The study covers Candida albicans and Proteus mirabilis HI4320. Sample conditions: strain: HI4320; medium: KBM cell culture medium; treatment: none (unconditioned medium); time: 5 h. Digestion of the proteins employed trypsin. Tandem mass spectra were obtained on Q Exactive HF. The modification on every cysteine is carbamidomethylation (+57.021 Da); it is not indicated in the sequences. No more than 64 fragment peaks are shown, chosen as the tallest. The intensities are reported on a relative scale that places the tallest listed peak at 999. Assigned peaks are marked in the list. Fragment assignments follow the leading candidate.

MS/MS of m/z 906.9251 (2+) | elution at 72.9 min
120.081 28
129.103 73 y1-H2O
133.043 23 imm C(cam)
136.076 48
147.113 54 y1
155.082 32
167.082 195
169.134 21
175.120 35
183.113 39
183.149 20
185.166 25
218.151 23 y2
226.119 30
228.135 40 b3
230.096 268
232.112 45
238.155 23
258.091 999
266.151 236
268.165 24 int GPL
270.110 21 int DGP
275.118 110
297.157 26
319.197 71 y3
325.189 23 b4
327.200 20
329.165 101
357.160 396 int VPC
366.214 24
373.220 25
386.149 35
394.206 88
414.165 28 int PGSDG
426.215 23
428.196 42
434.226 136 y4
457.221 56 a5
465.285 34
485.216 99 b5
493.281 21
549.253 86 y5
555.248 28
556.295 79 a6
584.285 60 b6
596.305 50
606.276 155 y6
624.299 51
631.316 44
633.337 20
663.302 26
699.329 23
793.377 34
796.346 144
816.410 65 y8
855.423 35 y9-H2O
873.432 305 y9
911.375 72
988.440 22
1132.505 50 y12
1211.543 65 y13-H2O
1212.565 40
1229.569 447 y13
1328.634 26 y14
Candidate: AGVPCVPGSDGPLGN[+0.9840]DTAK 99%
Molecular formula: C75H121N21O29S
Share of listed intensity explained: 44%
Cleavages seen: 13 of 18
Protein match: Biotin carboxylase (accC, B4EX26)
Organism: Proteus mirabilis
Neutral mass: 1811.836 Da
Residues the ladder does not order: A1-V3, G8-D10, P12-L13